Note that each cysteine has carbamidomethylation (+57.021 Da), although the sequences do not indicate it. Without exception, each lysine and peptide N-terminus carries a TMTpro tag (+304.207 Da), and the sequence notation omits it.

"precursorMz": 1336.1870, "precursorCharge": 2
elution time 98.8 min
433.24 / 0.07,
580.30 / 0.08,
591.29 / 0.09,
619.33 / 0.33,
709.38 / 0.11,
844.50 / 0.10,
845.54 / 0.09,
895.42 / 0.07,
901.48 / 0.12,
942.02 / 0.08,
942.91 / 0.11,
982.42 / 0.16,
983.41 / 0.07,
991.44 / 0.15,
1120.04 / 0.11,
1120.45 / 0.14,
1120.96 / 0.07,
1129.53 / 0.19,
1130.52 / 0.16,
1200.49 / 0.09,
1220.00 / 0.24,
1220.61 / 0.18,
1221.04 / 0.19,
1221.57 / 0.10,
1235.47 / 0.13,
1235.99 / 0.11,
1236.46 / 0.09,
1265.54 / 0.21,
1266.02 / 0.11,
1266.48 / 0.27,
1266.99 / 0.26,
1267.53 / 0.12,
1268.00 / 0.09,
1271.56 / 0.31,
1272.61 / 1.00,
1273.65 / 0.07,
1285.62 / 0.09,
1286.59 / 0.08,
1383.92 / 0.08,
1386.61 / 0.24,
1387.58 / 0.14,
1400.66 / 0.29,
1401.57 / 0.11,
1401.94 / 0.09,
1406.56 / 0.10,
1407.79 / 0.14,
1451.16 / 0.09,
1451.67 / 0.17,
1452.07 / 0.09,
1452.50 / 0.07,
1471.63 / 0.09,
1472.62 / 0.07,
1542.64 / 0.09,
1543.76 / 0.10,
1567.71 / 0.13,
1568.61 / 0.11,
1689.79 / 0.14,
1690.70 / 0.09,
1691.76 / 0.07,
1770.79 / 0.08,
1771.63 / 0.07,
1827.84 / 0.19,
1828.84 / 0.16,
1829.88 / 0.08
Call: QWPQGPSTVDAAFSWEEK (99%)
Modified residues: only the fixed ones
Theoretical neutral mass: 2670.3575 Da
Error: +0.7 ppm
Intensity explained: 45%
Backbone bonds with an ion: 12 of 17
Observed mass: 2670.359 Da
Cleavage: one end was not made by the enzyme
Ions assigned: {"y2": 580.30, "a2": 591.29, "b2": 619.33, "y3": 709.38, "b4": 844.50, "y4": 895.42, "b5": 901.48, "y5": 982.42, "y5 13C": 983.41, "y17^2+": 1120.45, "y6": 1129.53, "y6 13C": 1130.52, "y7": 1200.49, "y8": 1271.56, "b9": 1285.62, "b9 13C": 1286.59, "y9": 1386.61, "y9 13C": 1387.58, "b10": 1400.66, "b10 13C": 1401.57, "b11": 1471.63, "b11 13C": 1472.62, "b12": 1542.64, "b12 13C": 1543.76, "b13": 1689.79, "b13 13C": 1690.70, "y13": 1770.79, "y13 13C": 1771.63, "y14": 1827.84, "y14 13C": 1828.84}

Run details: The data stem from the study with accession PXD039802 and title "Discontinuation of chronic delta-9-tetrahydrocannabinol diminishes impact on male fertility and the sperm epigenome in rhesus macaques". The sample was prepared from Macaca mulatta. Cleaved with trypsin. MS used: Orbitrap Fusion. Low-resolution MS/MS; allow 0.5 m/z on fragment masses.